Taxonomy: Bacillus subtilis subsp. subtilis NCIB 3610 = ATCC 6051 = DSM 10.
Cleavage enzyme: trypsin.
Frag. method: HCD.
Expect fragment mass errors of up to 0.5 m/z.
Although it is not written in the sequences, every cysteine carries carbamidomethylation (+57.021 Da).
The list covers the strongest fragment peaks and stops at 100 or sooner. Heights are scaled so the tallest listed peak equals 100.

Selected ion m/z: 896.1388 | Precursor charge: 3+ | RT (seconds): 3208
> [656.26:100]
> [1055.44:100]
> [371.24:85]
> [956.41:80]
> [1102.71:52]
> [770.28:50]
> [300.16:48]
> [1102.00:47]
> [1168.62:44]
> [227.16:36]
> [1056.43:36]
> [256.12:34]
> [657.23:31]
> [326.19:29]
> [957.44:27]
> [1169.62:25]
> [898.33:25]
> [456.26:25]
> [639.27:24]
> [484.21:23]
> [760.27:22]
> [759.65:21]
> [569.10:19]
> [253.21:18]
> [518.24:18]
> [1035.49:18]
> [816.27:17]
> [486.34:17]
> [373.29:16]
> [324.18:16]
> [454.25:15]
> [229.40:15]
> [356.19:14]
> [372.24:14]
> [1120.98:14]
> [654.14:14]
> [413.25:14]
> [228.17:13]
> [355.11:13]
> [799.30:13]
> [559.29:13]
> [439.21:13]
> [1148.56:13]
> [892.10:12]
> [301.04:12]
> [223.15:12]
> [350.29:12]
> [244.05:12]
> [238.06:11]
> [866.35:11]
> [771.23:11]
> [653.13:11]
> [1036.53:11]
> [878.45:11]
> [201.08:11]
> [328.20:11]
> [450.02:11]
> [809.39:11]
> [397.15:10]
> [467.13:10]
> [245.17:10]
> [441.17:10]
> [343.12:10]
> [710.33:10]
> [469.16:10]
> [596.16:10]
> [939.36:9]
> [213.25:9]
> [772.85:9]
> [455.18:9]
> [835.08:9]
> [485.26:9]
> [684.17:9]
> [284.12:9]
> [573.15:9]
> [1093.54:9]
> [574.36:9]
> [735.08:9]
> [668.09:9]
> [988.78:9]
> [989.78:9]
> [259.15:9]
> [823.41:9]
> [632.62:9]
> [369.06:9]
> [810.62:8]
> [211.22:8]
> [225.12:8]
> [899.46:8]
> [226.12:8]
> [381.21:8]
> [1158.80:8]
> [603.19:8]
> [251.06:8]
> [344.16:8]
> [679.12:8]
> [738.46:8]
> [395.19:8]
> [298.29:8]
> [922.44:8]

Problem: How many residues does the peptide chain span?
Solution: It contains 23 residues.

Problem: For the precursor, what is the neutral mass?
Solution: The expression (m/z − 1.00728) × 3 evaluates to 2685.395 Da.

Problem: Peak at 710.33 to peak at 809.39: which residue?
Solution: A gap of 99.06 fits valine (V), residue mass 99.07.

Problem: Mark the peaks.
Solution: y5+ = 656.26; y8+ = 1055.44; b4+ = 371.24; y7+ = 956.41; y6+ = 770.28; y18++ = 1102.00; y9+ = 1168.62; y8+ M+1 = 1056.43; b3+ = 256.12; y5+ M+1 = 657.23; y7+ M+1 = 957.44; y9+ M+1 = 1169.62; a5+ = 456.26; y5-NH3+ = 639.27; b5+ = 484.21; b10-NH3+ = 1035.49; b4+ M+1 = 372.24; y4+ = 559.29; b3-H2O+ = 238.06; y6+ M+1 = 771.23; b10-NH3+ M+1 = 1036.53; b8+ = 809.39; b7+ = 710.33; b9++ or y11+++ = 469.16; y7-NH3+ or y15++ = 939.36; b5+ M+1 = 485.26; y19++ = 1158.80

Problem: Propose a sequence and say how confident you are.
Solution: {"ALADLPEVKDTEVHIVWNPPWTR": "near certain"}